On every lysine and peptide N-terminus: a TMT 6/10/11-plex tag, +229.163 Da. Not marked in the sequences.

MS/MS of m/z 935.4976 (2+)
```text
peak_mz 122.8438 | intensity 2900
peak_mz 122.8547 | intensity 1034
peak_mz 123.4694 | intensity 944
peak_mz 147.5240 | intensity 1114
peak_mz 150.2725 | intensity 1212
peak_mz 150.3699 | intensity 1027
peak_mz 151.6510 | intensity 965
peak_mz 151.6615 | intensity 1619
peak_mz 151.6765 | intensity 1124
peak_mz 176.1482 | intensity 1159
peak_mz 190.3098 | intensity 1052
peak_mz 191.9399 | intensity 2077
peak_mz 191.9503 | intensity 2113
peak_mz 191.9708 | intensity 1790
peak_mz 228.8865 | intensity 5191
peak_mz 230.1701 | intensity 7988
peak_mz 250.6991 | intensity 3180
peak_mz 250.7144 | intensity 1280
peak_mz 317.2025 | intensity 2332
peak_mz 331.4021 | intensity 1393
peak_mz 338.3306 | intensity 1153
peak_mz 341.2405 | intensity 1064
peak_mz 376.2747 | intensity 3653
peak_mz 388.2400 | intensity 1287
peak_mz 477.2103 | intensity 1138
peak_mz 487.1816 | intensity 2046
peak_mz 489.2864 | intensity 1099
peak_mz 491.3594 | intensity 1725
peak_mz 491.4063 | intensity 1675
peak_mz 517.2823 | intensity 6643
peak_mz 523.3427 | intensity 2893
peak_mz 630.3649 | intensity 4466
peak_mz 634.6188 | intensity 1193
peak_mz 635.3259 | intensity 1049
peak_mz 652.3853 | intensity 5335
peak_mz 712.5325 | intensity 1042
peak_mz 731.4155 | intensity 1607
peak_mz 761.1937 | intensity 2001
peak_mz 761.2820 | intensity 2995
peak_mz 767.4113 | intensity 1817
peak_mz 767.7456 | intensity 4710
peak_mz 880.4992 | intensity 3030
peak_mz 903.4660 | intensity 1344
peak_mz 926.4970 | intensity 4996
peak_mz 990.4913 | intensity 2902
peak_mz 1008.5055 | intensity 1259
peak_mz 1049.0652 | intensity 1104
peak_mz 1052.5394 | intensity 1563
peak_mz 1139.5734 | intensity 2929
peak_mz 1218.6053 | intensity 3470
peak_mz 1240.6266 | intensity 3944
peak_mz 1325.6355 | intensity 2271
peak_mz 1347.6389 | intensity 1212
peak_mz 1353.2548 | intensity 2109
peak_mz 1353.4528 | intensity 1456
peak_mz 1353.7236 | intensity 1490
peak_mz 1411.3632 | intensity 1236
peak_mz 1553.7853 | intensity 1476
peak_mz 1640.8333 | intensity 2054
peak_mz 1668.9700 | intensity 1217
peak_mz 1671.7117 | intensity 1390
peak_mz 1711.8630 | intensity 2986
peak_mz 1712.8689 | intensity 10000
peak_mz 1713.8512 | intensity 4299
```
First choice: SAEITSGDLDQ(deam)FK
Match confidence: 99%
Other contenders: nothing close
Formula: C76[13C]8H134N16[15N]2O29; Theoretical neutral mass: 1868.9773 Da; Mass error: +1.8 ppm; Explained intensity: 44%; Observed mass: 1868.981 Da; Order taken from the database: G7-D8
Matched peaks:
230.1701: cleaved tag
317.2025: b1
376.2747: y1
388.2400: b2
489.2864: a3
517.2823: b3
523.3427: y2
630.3649: b4
652.3853: y3
731.4155: b5
767.4113: y4
880.4992: y5
926.4970: precursor-H2O++
990.4913: b8
1052.5394: y7
1139.5734: y8
1218.6053: b10
1240.6266: y9
1347.6389: b11
1353.7236: y10
1553.7853: y12

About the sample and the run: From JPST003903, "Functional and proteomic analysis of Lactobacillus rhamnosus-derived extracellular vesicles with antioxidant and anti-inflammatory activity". Sampled organism(s): Lacticaseibacillus rhamnosus. Sample details: strain: BS-Pro-8 (KCTC 15876BP); material: bacterial vesicles (extracellular vesicles and cell-derived vesicles, pooled); method: TMT 6-plex, nano-LC C18, Orbitrap Exploris 480; tmt channels: extracellular vesicles and cell-derived vesicles. Digest: trypsin. Fragment ions were generated by HCD.